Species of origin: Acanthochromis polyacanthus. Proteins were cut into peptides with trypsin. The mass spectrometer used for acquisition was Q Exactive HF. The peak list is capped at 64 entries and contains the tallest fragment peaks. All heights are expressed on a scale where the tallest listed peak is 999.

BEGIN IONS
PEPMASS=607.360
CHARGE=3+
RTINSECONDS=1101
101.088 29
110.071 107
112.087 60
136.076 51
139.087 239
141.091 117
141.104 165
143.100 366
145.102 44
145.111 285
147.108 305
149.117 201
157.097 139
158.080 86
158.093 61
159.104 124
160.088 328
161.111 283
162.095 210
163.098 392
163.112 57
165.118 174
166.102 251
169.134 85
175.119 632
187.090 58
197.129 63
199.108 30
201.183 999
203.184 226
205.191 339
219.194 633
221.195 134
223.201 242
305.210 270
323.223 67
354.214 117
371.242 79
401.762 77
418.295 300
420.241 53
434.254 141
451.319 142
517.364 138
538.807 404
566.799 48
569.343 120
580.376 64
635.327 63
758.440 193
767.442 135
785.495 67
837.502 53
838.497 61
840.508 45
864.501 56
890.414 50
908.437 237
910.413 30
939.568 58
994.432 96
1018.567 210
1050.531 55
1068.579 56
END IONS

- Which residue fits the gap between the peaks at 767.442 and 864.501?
  The gap is 97.059, which matches proline (P), residue mass 97.053.

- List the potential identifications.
  [iTRAQ8plex]-LVERPGPPTPTPVR
Probability correct: 0.99

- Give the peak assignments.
  immonium R-17: 112.087
y1-17: 158.093
y1: 175.119
whole tag: 305.210
y3-17: 354.214
y3: 371.242
b4^2: 401.762
b1: 418.295
b2: 517.364
y5: 569.343
y7: 767.442
b4-17: 785.495
y8: 864.501
b6-17: 939.568
y10: 1018.567

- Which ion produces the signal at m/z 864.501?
  mz=864.501; ion=y8; description=the last 8 residues (PPTPTPVR), charge 1+